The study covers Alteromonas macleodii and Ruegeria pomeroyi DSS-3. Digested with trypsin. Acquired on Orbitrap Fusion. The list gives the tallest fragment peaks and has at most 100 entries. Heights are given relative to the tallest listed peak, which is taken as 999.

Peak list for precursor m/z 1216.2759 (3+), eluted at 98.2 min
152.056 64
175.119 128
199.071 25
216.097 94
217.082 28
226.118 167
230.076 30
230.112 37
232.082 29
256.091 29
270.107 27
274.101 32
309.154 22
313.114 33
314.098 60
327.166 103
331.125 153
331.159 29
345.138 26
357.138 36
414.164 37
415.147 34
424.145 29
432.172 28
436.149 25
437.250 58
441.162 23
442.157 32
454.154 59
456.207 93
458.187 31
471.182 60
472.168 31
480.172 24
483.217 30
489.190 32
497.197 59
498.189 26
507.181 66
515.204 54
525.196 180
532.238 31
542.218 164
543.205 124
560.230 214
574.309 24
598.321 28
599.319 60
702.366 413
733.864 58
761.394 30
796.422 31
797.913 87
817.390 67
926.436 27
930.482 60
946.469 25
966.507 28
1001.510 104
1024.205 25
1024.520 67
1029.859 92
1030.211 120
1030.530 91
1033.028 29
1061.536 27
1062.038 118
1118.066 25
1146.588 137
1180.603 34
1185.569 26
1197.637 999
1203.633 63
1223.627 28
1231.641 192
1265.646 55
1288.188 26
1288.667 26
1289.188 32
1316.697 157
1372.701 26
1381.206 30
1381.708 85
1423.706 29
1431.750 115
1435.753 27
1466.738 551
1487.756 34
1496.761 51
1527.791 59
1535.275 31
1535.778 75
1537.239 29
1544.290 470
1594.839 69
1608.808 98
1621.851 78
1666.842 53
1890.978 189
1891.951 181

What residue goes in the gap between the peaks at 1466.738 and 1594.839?
The residue mass of lysine (K) is 128.095, which matches the gap of 128.101.

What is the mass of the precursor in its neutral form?
The value is 3645.806 Da, the product of (m/z − 1.00728) and 3.

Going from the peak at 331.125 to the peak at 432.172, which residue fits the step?
The residue matching the gap of 101.047 is threonine (T), residue mass 101.048.

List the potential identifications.
  TNDTGAPQTEGLGLGLGGENGLKPGDPVALDQHYVR, probability 0.99

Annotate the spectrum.
y1	175.119
y3	437.250
y4	574.309
y5	702.366
y6	817.390
y7	930.482
y8	1001.510
y10	1197.637
y10++	599.319
y13	1466.738
y13++	733.864
y14	1594.839
y14++	797.913
y19++	1033.028
y20++	1061.536
y21++	1118.066
y22++	1146.588
y24++	1231.641
y25++	1288.188
y26++	1316.697
y27++	1381.206
y28++	1431.750
y30++	1544.290
b2	216.097
b3	331.125
b4	432.172
b5	489.190
b6	560.230
b32++	1537.239
y10-NH3	1180.603
y19-NH3++	1024.520
y27-NH3++	1372.701
y30-H2O++	1535.275
y30-NH3++	1535.778
b2-NH3	199.071
b3-H2O	313.114
b3-NH3	314.098
b4-H2O	414.164
b4-NH3	415.147
b5-H2O	471.182
b5-NH3	472.168
b6-H2O	542.218
b6-NH3	543.205
a6	532.238
int(DT)	217.082
int(PQ)	226.118
int(ND)	230.076
int(QT)	230.112
int(DTG-H2O)	256.091
int(PGD)	270.107
int(DTG)	274.101
int(PQT-H2O)	309.154
int(PQT)	327.166
int(DTGA)	345.138
int(PQTE)	456.207
y27++ isotope	1381.708

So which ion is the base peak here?
For m/z 1197.637, the assignment is y10: the last 10 residues (PVALDQHYVR), charge 1+.

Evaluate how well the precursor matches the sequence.
Taking 1216.2747 as the calculated m/z, the error equals +1.0 ppm.